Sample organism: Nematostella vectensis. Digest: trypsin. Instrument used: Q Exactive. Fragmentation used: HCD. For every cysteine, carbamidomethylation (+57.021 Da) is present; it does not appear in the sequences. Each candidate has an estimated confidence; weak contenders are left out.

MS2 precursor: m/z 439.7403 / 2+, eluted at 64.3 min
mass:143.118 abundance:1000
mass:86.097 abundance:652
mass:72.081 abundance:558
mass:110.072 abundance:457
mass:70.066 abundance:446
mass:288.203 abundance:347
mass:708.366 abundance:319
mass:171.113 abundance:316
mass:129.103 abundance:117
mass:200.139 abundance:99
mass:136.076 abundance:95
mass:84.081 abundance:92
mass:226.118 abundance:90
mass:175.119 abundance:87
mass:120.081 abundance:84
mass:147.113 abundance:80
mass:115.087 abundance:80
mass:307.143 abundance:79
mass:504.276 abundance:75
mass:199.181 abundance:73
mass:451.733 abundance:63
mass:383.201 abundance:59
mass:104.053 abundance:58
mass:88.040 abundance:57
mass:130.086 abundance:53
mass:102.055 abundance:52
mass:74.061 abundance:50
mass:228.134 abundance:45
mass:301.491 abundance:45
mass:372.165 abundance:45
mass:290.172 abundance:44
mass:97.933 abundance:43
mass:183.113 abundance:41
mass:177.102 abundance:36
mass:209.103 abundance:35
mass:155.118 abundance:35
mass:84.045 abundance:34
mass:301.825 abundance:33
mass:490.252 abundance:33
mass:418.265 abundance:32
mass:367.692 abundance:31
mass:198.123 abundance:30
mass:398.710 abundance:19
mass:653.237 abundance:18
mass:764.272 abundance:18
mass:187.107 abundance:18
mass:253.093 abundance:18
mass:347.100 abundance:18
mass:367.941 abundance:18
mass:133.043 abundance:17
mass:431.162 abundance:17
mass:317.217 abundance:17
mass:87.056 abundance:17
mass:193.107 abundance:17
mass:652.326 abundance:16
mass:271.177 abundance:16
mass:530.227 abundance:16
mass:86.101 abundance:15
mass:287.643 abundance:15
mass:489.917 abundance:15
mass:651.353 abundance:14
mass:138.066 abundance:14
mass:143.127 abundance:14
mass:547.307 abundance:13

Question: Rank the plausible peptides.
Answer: AVGFTDIR - high, 95%

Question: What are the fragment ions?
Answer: immonium V (72.08); immonium T (74.06); immonium L/I (86.10); immonium D (88.04); immonium F (120.08); a2 (143.12); b2 (171.11); y1 (175.12); a3 (200.14); b3 (228.13); y2-NH3 (271.18); y2 (288.20); y4 (504.28); y6 (708.37)
Looks chimeric with: YAHMVGLETGLK/3 at m/z 440.23, with y1 (147.11); y3 (317.22); b3 (372.17); y4 (418.27); y5 (547.31)